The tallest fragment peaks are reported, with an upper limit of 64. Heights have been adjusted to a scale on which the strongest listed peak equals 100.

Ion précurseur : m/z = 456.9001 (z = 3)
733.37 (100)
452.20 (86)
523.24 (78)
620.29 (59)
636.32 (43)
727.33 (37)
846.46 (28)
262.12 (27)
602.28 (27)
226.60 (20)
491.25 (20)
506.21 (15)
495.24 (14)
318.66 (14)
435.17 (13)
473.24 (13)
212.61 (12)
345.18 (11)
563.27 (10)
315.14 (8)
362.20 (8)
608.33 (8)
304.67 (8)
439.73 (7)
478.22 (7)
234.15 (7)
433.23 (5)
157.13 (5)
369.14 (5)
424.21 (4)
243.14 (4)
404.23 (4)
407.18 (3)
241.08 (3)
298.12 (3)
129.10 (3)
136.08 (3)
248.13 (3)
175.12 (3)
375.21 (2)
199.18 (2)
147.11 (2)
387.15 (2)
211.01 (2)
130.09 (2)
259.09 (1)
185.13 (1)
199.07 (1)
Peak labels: 147.11 y(1); 234.15 y(2); 362.20 y(3); 491.25 y(4); 620.29 y(5); 733.37 y(6); 846.46 y(7); 315.14 b(2); 452.20 b(3); 226.60 b(3)^2+; 523.24 b(4); 262.12 b(4)^2+; 636.32 b(5); 318.66 b(5)^2+; 375.21 b(6)^2+; 439.73 b(7)^2+; 129.10 y(1)-H2O; 130.09 y(1)-NH3; 345.18 y(3)-NH3; 473.24 y(4)-H2O; 602.28 y(5)-H2O; 298.12 b(2)-NH3; 435.17 b(3)-NH3; 506.21 b(4)-NH3; 495.24 b(8)-H2O^2+; 424.21 a(3); 608.33 a(5); 157.13 int(AL-CO); 185.13 int(AL); 241.08 int(EE-H2O); 243.14 int(LE); 259.09 int(EE); 369.14 int(EEQ-H2O); 387.15 int(EEQ)
ID: [Carbamyl]-RDHALLEEQSK (confidence 90%)
Molecular formula: C56H93N19O21
Backbone bonds with an ion: 9 of 10
Protein: Alpha-actinin-4 (ACTN4, O43707)
Taxon: Homo sapiens
Neutral mass: 1367.678 Da
Residues whose order the peaks leave open: R1-D2

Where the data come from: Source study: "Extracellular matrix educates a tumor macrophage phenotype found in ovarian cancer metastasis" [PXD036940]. The sample analysed here came from Homo sapiens. Digestion: trypsin. MS used: Q Exactive.